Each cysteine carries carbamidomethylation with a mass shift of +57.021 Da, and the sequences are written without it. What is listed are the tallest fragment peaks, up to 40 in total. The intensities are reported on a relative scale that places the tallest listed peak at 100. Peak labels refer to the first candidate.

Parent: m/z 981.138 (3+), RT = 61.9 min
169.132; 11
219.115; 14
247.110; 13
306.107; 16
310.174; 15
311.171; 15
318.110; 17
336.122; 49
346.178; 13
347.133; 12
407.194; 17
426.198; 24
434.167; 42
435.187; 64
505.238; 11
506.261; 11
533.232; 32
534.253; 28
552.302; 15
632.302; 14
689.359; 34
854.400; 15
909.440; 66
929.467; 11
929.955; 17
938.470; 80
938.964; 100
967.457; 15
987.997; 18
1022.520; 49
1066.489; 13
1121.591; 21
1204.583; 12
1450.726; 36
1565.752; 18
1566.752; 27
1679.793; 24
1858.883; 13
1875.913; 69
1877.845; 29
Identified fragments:
* 310.174 = y2 +YK
* 552.302 = y4 +LE
* 689.359 = y5 +H
* 909.440 = y7 +GY
* 1022.520 = y8 +I
* 1121.591 = y9 +V
* 1450.726 = y13
* 1565.752 = y14 +D
* 1679.793 = y15 +N
* 1875.913 = y17 +PV
* 938.470 = y17++
* 987.997 = y18++ +V
* 1204.583 = y21++ +SW[+31.9898]Q
* 336.122 = b3 +STM[+15.9949]
* 435.187 = b4 +V
* 534.253 = b5 +V
* 1066.489 = b9
* 1858.883 = y17-NH3
* 929.467 = y17-H2O++
* 929.955 = y17-NH3++
* 318.110 = b3-H2O
* 407.194 = a4
* 506.261 = a5
* 219.115 = M[+15.9949]V-CO internal
* 247.110 = M[+15.9949]V internal
* 306.107 = SW[+31.9898] internal
* 311.171 = PVN internal
* 346.178 = M[+15.9949]VV internal
* 347.133 = W[+31.9898]Q internal
* 426.198 = PVND internal
* 434.167 = SW[+31.9898]Q internal
* 533.232 = VSW[+31.9898]Q internal
* 938.964 = y17++ iso1
* 1566.752 = y14 iso1
Interpretation: STM[+15.9949]VVSW[+31.9898]QVPVNDGGSQVIGYHLEYK
Confidence: fairly confident
Chemical formula: C130H197N33O43S | Bond coverage: 14 of 25 | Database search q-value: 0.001 | From protein: Titin (Ttn, A2ASS6) | Protein positions: 27390-27415 | Measured neutral mass: 2940.392 Da

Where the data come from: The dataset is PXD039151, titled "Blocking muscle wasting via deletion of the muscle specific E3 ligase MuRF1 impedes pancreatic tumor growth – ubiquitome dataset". In terms of species, the sample is from Mus musculus. The sample: material: tibialis anterior muscle (pooled); extract: diGly (K-ε-GG) ubiquitin remnant peptide enrichment. Digestion enzyme: trypsin. Fragment spectra were generated by HCD and measured on Orbitrap Fusion Lumos.